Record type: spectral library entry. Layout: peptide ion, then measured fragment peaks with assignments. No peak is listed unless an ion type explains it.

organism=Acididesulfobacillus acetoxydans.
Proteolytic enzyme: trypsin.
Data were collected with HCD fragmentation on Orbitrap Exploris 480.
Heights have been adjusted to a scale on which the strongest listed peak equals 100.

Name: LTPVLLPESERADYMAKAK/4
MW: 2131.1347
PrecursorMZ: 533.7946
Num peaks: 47
102.056 3 imm(E)
104.053 15 imm(M)
129.103 31 y1-H2O
130.087 2 y1-NH3
136.076 10 imm(Y)
147.114 7 y1
185.167 5 int VL-CO
187.145 30 a2
197.130 42 b2-H2O
199.109 4 int TP
199.182 15 int LL-CO
200.140 8 y2-H2O
213.161 9 int VL
215.140 20 b2
218.151 11 y2
227.105 4 int PE
227.177 6 int LL
267.119 6 int YM-CO
295.112 2 int YM
310.214 37 int PVL
346.247 5 y3
366.151 3 int YMA
411.264 3 b4
417.284 15 y4
423.300 17 int PVLL
480.260 20 y17 4+
480.511 17 y17 4+ 13C
499.247 44 y13 3+
506.336 5 b5-H2O
524.350 3 b5
536.947 5 y14 3+
537.277 6 y14 3+ 13C
548.323 5 y5
591.808 4 y10 2+
619.423 3 b6-H2O
635.319 28 y11 2+
640.013 5 y17 3+
690.834 6 y12-H2O 2+
699.839 13 y12 2+
711.392 5 y6
739.358 4 y13-H2O 2+
739.862 7 y13-NH3 2+
748.368 100 y13 2+
804.911 20 y14 2+
861.452 32 y15 2+
910.987 7 y16 2+
911.493 9 y16 2+ 13C
P(correct): 99%

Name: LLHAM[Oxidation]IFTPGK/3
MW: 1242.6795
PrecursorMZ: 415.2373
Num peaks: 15
110.071 51 imm(H)
120.081 77 imm(F)
129.103 89 y1-H2O
130.087 15 y1-NH3
147.114 30 y1
151.098 10 y3 2+
199.181 11 a2
204.136 27 y2
301.189 100 y3
402.239 40 y4
509.262 18 y9 2+
531.298 16 y5-H2O
565.813 11 y10 2+
582.312 74 b5
695.395 21 b6
P(correct): 99%